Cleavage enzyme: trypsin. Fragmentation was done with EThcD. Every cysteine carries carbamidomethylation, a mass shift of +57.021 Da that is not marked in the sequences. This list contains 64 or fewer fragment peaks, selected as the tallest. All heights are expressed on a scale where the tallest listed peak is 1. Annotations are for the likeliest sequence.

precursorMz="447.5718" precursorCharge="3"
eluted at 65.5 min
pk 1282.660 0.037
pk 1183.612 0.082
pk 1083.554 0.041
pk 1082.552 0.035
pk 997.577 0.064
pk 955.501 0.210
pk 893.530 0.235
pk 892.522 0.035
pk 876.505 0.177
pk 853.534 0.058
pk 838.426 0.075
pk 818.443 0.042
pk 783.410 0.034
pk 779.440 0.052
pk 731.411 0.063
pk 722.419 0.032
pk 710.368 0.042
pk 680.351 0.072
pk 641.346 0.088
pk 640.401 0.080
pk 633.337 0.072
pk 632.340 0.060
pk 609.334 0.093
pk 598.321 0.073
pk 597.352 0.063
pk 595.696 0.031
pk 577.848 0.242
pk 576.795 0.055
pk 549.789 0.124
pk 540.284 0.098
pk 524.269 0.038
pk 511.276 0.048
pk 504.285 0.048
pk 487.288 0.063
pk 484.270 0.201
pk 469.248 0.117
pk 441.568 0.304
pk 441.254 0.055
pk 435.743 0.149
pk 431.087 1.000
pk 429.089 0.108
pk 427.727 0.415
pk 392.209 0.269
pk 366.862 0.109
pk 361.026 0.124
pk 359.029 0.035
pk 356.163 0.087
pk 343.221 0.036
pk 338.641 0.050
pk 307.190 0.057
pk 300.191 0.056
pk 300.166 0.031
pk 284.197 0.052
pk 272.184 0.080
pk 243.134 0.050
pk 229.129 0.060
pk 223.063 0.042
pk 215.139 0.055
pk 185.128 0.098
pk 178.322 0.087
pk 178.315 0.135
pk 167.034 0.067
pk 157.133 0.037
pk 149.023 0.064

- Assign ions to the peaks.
  540.28 is y4+, 783.41 is y7+ +GVS, 392.21 is y7++, 427.73 is y8++ +A, 484.27 is y9++ +L, 549.79 is y10++ +M, 366.86 is y10+++, 272.18 is z2+ +LR, 524.27 is z4+ +HD, 710.37 is z6+ +VS, 838.43 is z8+ +AG, 1082.55 is z10+ +ML, 598.32 is z11++ +L, 243.13 is b2+ +EL, 504.29 is c4+, 632.34 is c6+ +AG, 731.41 is c7+ +V, 818.44 is c8+ +S, 955.50 is c9+ +H, 1183.61 is c11+ +DL, 1083.55 is z10+H+, 356.16 is b3-H2O+, 469.25 is b4-H2O+, 215.14 is a2+, 441.57 is prec-H2O+++

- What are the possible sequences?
  ELMLAGVSHDLR, almost certain, 99%